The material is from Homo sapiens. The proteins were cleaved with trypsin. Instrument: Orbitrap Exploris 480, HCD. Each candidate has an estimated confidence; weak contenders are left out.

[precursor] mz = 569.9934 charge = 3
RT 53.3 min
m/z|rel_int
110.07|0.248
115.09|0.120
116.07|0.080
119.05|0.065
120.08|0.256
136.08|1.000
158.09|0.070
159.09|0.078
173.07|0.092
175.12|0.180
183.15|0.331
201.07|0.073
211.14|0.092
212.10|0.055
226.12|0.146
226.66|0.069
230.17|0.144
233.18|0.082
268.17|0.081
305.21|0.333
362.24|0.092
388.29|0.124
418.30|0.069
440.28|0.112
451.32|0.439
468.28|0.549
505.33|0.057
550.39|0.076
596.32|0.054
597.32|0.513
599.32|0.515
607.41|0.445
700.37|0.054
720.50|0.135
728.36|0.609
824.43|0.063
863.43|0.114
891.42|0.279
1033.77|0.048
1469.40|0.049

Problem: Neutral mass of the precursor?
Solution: 1706.958 Da, obtained as 3 × (m/z − 1.00728).

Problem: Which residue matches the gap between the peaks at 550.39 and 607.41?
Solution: Observed difference: 57.02. Matching residue: glycine (G). Residue mass: 57.02.

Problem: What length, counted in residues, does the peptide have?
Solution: Its length is 9 residues.

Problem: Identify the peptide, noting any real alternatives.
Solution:
1) [TMTpro]-YEMYPLGVK[TMTpro]	very strong, 99%

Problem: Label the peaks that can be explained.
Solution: 136.08 is immonium Y | 183.15 is int(PL-CO) | 211.14 is int(PL) | 268.17 is int(PLG) | 305.21 is cleaved tag | 440.28 is a1 | 451.32 is y1 | 468.28 is b1 | 550.39 is y2 | 597.32 is b2 | 607.41 is y3 | 700.37 is a3 | 720.50 is y4 | 728.36 is b3 | 863.43 is a4 | 891.42 is b4

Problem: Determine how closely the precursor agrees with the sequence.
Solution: The mass error is +1.2 ppm, as the calculated m/z is 569.9927.